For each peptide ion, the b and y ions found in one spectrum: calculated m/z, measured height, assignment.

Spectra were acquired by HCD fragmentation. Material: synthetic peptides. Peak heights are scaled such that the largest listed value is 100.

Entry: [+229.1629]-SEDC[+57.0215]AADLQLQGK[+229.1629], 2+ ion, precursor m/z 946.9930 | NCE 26
317.202	11	b1
376.276	17	y1
433.297	58	y2
446.245	19	b2
561.272	92	b3
561.356	36	y3
674.440	33	y4
721.302	14	b4
792.340	19	b5
802.498	22	y5
863.377	22	b6
915.582	89	y6
978.404	100	b7
1030.609	19	y7
1091.488	22	b8
1101.646	14	y8
1172.684	11	y9
1219.546	25	b9
1332.714	56	y10
1447.741	11	y11
1460.689	19	b11
1517.710	6	b12
1576.784	6	y12

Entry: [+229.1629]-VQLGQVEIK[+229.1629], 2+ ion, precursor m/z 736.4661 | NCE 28
329.239	100	b1
376.276	76	y1
457.297	62	b2
489.360	48	y2
570.381	39	b3
572.350	4	y8^2+
618.402	29	y3
627.403	11	b4
717.471	12	y4
755.461	14	b5
854.530	9	b6
902.551	17	y6
983.572	12	b7
1015.635	8	y7
1096.656	3	b8
1143.693	3	y8

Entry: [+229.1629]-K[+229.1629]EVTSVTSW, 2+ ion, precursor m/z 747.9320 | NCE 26
205.097	16	y1
292.129	22	y2
393.177	7	y3
458.797	11	b4^2+
502.313	29	b5^2+
551.847	62	b6^2+
579.277	1	y5
587.428	4	b1
602.371	100	b7^2+
645.887	76	b8^2+
815.539	7	b3
916.587	7	b4
1003.619	10	b5
1102.687	17	b6
1203.735	11	b7
1290.767	3	b8

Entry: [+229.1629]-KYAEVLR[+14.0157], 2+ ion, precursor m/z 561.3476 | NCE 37
189.135	100	y1
302.219	4	y2
361.208	12	b4^2+
401.287	26	y3
410.742	6	b5^2+
467.284	3	b6^2+
521.328	18	b2
530.330	3	y4
592.366	22	b3
601.367	7	y5
721.408	80	b4
820.477	55	b5
933.561	25	b6

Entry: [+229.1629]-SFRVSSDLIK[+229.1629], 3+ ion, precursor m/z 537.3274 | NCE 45
310.690	15	b3^2+
317.202	22	b1
360.224	1	b4^2+
376.276	75	y1
403.740	2	b5^2+
446.271	1	y6^2+
447.256	3	b6^2+
464.271	22	b2
489.360	39	y2
504.769	100	b7^2+
561.311	9	b8^2+
602.444	25	y3
617.853	2	b9^2+
620.372	3	b3
647.390	2	y9^2+
717.471	7	y4
719.440	3	b4
804.503	6	y5
891.535	9	y6
893.504	3	b6
1008.531	45	b7
1121.615	6	b8
1234.699	2	b9

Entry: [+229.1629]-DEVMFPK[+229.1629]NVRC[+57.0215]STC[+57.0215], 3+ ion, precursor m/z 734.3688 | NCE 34
179.048	65	y1
280.096	24	y2
345.197	80	b1
367.128	3	y3
474.240	78	b2
527.159	4	y4
573.308	76	b3
627.318	2	y8^2+
653.367	22	b7^2+
675.845	45	y9^2+
683.260	11	y5
704.349	100	b4
710.389	30	b8^2+
749.379	17	y10^2+
759.923	13	b9^2+
782.328	5	y6
814.899	11	y11^2+
851.417	34	b5
864.433	15	y12^2+
896.371	9	y7
928.955	16	y13^2+
1350.682	17	y9
1497.750	4	y10
1628.791	3	y11

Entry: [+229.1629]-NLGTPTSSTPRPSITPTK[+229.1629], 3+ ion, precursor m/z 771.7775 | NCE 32
287.692	5	y3^2+
344.213	45	b1
376.276	25	y1
457.297	35	b2
486.800	10	y7^2+
514.319	15	b3
574.376	45	y3
613.377	20	y9^2+
615.366	65	b4
663.901	10	y10^2+
671.370	55	b11^2+
675.424	25	y4
707.417	5	y11^2+
750.933	5	y12^2+
763.412	10	b13^2+
788.508	5	y5
813.467	5	b6
849.983	100	y14^2+
870.478	10	b15^2+
900.499	20	b7
929.018	75	y16^2+
969.528	15	b17^2+
972.593	45	y7
985.560	50	y17^2+
987.531	10	b8
1088.578	20	b9

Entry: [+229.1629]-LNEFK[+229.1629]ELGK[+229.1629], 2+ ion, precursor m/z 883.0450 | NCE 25
343.254	75	b1
376.276	60	y1
433.297	94	y2
457.297	29	b2
545.837	11	b5^2+
546.381	100	y3
586.340	89	b3
590.379	73	y6^2+
610.358	34	b6^2+
654.900	19	y7^2+
666.900	28	b7^2+
675.424	46	y4
695.411	14	b8^2+
711.922	66	y8^2+
733.408	30	b4
1032.682	40	y5
1090.666	47	b5
1179.750	51	y6
1219.709	90	b6
1308.793	17	y7
1332.793	64	b7
1389.814	28	b8
1422.836	61	y8

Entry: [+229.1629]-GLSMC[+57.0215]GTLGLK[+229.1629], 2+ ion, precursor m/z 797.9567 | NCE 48
287.192	100	b1
376.276	50	y1
400.276	58	b2
487.308	73	b3
489.360	11	y2
546.381	26	y3
618.348	21	b4
659.465	12	y4
760.513	3	y5
778.379	14	b5
817.534	3	y6
835.400	16	b6
936.448	13	b7
977.565	3	y7
1049.532	3	b8
1106.554	6	b9

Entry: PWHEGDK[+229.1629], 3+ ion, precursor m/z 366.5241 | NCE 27
211.103	24	b3^2+
246.155	11	y2^2+
275.624	32	b4^2+
284.139	6	b2
304.135	34	b5^2+
361.648	42	b6^2+
376.276	100	y1
407.716	72	y5^2+
421.198	55	b3
491.303	47	y2
500.756	66	y6^2+
548.324	96	y3
607.262	4	b5
677.367	63	y4

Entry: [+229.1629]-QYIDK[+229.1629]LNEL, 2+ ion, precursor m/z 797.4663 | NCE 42
358.229	100	b1
521.292	56	b2
553.834	14	b5^2+
610.376	9	b6^2+
634.376	25	b3
667.398	10	b7^2+
731.919	4	b8^2+
749.403	71	b4
845.529	25	y5
960.556	14	y6
1073.640	4	y7
1236.704	7	y8

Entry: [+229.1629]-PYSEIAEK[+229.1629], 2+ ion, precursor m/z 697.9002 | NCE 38
327.223	5	b1
376.276	100	y1
490.286	36	b2
505.318	44	y2
576.355	75	y3
577.318	28	b3
689.440	46	y4
706.361	98	b4
818.482	17	y5
819.445	54	b5
890.482	31	b6
905.514	32	y6
1019.525	25	b7
1068.578	11	y7

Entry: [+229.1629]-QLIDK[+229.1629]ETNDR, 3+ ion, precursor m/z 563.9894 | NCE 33
175.119	73	y1
290.146	3	y2
358.229	17	b1
471.313	15	b2
496.272	75	y6^2+
505.237	13	y4
528.845	13	b5^2+
553.786	7	y7^2+
584.397	5	b3
593.366	31	b6^2+
610.328	8	y8^2+
634.279	2	y5
643.890	9	b7^2+
666.870	18	y9^2+
699.424	28	b4
700.911	11	b8^2+
758.425	100	b9^2+

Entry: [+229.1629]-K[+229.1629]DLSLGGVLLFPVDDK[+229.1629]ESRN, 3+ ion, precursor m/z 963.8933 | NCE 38
351.731	14	b2^2+
376.194	9	y3
408.273	4	b3^2+
431.751	17	y5^2+
451.789	8	b4^2+
489.264	11	y6^2+
508.331	11	b5^2+
536.842	9	b6^2+
565.353	67	b7^2+
587.428	7	b1
614.887	100	b8^2+
644.838	19	y9^2+
671.429	86	b9^2+
702.455	15	b2
718.373	10	y10^2+
727.971	25	b10^2+
774.915	4	y11^2+
801.505	4	b11^2+
862.494	14	y5
902.571	4	b4
977.521	12	y6
1015.655	4	b5
1072.677	4	b6
1092.548	3	y7
1129.698	8	b7
1152.126	3	y19^2+
1191.617	3	y8
1228.767	11	b8
1288.669	29	y9
1341.851	9	b9
1435.738	10	y10
1454.935	3	b10
1548.822	3	y11